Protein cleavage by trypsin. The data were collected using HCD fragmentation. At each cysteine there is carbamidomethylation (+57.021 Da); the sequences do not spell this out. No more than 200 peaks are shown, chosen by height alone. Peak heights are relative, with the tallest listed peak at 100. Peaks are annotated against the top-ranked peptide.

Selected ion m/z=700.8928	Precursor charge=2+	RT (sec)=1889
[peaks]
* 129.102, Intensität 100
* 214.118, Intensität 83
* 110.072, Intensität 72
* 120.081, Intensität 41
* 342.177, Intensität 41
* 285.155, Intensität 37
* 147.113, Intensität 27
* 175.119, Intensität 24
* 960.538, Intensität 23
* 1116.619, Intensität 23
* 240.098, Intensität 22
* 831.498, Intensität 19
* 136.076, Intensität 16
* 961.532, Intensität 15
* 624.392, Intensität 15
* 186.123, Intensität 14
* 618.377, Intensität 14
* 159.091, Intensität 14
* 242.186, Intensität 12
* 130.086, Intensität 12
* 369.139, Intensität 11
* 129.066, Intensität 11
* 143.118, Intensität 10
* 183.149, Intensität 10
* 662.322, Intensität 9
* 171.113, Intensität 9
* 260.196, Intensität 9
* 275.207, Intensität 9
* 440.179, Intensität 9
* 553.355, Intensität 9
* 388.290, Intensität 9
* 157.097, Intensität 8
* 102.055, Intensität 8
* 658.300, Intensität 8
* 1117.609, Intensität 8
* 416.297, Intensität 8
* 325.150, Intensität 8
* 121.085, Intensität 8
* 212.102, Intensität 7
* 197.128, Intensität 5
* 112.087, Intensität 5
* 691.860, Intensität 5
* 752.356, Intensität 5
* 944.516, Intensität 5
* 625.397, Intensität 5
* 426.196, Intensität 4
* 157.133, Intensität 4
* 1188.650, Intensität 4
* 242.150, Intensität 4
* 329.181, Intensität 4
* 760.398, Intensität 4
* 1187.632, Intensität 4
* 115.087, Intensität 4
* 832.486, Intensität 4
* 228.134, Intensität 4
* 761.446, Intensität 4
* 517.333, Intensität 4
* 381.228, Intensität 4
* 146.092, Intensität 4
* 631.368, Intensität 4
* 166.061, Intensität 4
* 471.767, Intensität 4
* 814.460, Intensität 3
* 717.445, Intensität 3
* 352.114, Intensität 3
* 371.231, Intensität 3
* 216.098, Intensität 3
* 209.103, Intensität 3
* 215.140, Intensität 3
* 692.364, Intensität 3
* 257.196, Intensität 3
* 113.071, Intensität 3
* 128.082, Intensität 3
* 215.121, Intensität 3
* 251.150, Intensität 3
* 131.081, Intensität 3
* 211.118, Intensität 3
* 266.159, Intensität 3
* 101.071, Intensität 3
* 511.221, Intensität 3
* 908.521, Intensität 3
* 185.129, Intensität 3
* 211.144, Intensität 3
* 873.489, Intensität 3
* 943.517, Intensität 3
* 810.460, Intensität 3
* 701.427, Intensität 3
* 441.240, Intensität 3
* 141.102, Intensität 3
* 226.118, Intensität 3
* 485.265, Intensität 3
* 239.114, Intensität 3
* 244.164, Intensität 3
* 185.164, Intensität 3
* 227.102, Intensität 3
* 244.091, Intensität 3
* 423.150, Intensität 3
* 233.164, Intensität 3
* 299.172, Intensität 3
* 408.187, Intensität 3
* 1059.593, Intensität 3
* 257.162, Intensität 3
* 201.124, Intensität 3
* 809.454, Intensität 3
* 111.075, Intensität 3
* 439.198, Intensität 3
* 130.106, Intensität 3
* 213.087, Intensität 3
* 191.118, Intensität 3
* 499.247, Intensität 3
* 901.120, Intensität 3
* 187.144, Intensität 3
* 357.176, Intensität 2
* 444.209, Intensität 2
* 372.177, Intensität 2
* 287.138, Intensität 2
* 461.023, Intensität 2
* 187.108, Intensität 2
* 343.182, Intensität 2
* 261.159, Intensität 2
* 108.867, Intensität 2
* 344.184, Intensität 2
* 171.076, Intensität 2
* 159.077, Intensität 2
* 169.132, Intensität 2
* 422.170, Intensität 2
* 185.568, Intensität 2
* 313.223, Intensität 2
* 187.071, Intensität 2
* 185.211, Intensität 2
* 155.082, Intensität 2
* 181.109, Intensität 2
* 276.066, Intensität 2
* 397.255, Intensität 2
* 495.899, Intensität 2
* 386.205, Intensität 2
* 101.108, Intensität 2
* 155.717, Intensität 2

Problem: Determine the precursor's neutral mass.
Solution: By the relation M = (m/z − 1.00728) × 2, M is 1399.771 Da.

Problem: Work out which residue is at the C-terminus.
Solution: K = lysine.

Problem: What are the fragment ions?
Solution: 147.11 = y1 | 275.21 = y2 | 388.29 = y3 | 517.33 = y4 | 618.38 = y5 | 717.45 = y6 | 831.50 = y7 | 960.54 = y8 | 1059.59 = y9 | 1116.62 = y10 | 214.12 = b2 | 285.16 = b3 | 342.18 = b4 | 441.24 = b5 | 129.10 = y1-H2O | 130.09 = y1-NH3 | 257.20 = y2-H2O | 814.46 = y7-NH3 | 943.52 = y8-NH3 | 471.77 = y8-H2O 2+ | 186.12 = a2 | 257.16 = a3 | 228.13 = int. AGV | 242.15 = int. LAG | 344.18 = int. TEL | 357.18 = int. AGVE | 371.23 = int. ELK | 444.21 = int. ENVT | 101.11 = K immonium | 102.06 = E immonium | 130.11 = y1-H2O isotope | 215.12 = b2 isotope | 343.18 = b4 isotope

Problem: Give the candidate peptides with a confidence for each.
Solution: (carb)-GLAGVENVTELKK
Posterior probability: 99%

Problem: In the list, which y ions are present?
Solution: y1, y2, y3, y4, y5, y6, y7, y8, y9 and y10.

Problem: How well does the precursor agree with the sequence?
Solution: Referenced to the computed m/z of 700.8908, the error is +2.8 ppm.